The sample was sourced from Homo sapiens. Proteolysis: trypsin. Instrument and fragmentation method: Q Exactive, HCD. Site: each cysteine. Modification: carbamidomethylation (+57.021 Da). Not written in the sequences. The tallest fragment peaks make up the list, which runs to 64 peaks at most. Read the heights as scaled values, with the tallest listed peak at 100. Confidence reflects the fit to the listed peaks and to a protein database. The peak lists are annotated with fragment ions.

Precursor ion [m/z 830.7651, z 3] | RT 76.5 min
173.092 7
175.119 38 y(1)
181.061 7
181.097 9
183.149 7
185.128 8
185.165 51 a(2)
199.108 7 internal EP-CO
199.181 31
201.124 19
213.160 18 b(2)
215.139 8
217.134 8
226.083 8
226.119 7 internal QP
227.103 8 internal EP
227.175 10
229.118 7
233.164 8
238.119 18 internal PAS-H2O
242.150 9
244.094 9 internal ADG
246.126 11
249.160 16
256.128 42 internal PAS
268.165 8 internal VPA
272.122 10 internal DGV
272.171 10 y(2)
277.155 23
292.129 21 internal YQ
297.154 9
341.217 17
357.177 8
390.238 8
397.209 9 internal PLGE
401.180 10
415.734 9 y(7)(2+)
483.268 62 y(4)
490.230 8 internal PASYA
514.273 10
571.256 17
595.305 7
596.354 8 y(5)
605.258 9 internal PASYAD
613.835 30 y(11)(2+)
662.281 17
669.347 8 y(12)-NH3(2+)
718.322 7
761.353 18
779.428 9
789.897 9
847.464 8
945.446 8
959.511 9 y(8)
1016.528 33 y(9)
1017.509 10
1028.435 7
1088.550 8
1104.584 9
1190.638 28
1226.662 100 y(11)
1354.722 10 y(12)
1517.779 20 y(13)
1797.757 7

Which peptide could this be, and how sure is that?
LVPASYADGVYQPLGEPHLPNPR - confident

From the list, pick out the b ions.
b2.

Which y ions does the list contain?
y1, y2, y4, y5, y7, y8, y9, y11, y12 and y13.

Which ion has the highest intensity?
The identity of the m/z 1226.662 peak is y(11): the last 11 residues (PLGEPHLPNPR), charge 1+.

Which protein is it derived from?
Dual oxidase 1 (DUOX1, Q9NRD9), residues 54 to 76.